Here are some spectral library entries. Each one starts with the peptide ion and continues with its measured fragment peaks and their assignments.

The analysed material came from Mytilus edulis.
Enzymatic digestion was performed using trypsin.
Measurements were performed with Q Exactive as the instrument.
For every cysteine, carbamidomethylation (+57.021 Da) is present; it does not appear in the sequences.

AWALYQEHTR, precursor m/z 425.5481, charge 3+
91.05=8
99.06=29
110.07=18 (imm. H)
120.08=93
129.10=14
130.07=11
130.09=8
132.08=28
136.08=100 (imm. Y)
147.11=9
157.13=29 (internal-AL-CO)
159.09=19 (imm. W)
169.06=8
170.06=13
175.12=42 (y(1))
181.10=8
183.15=8
185.13=9 (internal-AL)
187.09=39
187.11=11
230.13=29 (a(2))
251.10=13
258.12=15 (b(2))
262.14=14
276.17=8 (y(2))
279.10=13
290.15=24
326.17=8
403.23=20
413.22=19 (y(3))
417.20=13 (y(6) 2+)
472.28=28
500.25=20
517.27=30
528.24=9
542.27=25 (y(4))
571.34=9
653.30=8 (y(5)-NH3)
670.32=35 (y(5))
833.39=40 (y(6))
Conf.: very strong

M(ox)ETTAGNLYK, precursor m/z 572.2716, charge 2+
84.04=19 (imm. E-H2O)
84.08=41 (imm. K-NH3)
86.10=81 (imm. L/I)
101.07=20
129.10=57 (y(1)-H2O)
130.09=22 (y(1)-NH3)
133.06=29
136.08=33 (imm. Y)
147.11=36 (y(1))
165.07=12
175.12=13
182.13=25
183.11=18
185.09=25
185.16=21
195.08=12
200.14=68
204.13=27
210.12=38
213.09=14 (b(2)-CH4SO)
213.16=38
228.13=100
246.14=28
249.09=25 (a(2))
259.07=13 (b(2)-H2O)
277.08=25 (b(2))
282.18=11
309.19=52
310.17=56 (y(2))
327.20=80
345.21=11
422.28=16
423.26=13 (y(3))
523.28=18
537.30=14 (y(4))
554.33=28
594.32=27 (y(5))
665.36=27 (y(6))
766.41=27 (y(7))
867.46=31 (y(8))
Conf.: very strong